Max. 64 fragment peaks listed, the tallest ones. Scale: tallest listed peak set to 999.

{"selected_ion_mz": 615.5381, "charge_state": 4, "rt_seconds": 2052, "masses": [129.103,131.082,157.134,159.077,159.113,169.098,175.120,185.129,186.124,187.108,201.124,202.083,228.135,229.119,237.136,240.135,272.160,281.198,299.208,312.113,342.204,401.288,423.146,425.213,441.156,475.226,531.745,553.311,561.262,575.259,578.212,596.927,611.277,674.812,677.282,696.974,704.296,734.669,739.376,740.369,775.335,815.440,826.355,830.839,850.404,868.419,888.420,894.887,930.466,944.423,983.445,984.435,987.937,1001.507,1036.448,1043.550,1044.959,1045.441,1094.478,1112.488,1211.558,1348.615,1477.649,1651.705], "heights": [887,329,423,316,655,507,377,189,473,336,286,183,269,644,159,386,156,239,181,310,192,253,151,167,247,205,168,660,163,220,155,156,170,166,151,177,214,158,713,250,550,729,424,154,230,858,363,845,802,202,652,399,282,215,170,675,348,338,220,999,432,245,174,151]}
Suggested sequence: VSALNSVHC[+71.0371]EHVEDEGESRYK
How sure: good
From protein: Acetyl-CoA carboxylase 1 (ACACA, Q13085); Protein positions: 1761-1781; Protein's organism: Homo sapiens; Neutral mass: 2458.123 Da
Fragment matches: y_1-H2O (129.103) | int. SA-CO (131.082) | int. AL-CO (157.134) | int. SA (159.077) | a_2 (159.113) | b_2-H2O (169.098) | int. AL (185.129) | b_2 (187.108) | int. VE-CO (201.124) | int. NS (202.083) | int. LN (228.135) | int. VE (229.119) | int. VH (237.136) | b_3-H2O (240.135) | int. SAL (272.160) | int. HC[+71.0371] (312.113) | int. HC[+71.0371]E-H2O (423.146) | int. HC[+71.0371]E (441.156) | y_4 (553.311) | int. HC[+71.0371]EH (578.212) | y_14^3+ (596.927) | prec-NH3^4+ (611.277) | y_11^2+ (674.812) | y_17^3+ (696.974) | y_18^3+ (734.669) | y_6 (739.376) | y_13^2+ (826.355) | y_7-H2O (850.404) | y_7 (868.419) | y_14^2+ (894.887) | y_15^2+ (944.423) | y_8 (983.445) | y_16^2+ (987.937) | y_17-NH3^2+ (1036.448) | y_17^2+ (1044.959) | y_9 (1112.488) | y_10 (1211.558) | y_11 (1348.615) | y_12 (1477.649) | y_13 (1651.705)

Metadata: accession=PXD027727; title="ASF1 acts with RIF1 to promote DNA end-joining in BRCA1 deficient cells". Sample organism: Homo sapiens. Sample conditions: strain: HEK293T; material: cells; genotype: SFB tag knock-in at endogenous RIF1 N-terminus; treatment: bait: SFB-RIF1; extract: soluble fraction, tandem affinity purification. enzyme=trypsin. Run on Q Exactive HF, fragmented with HCD.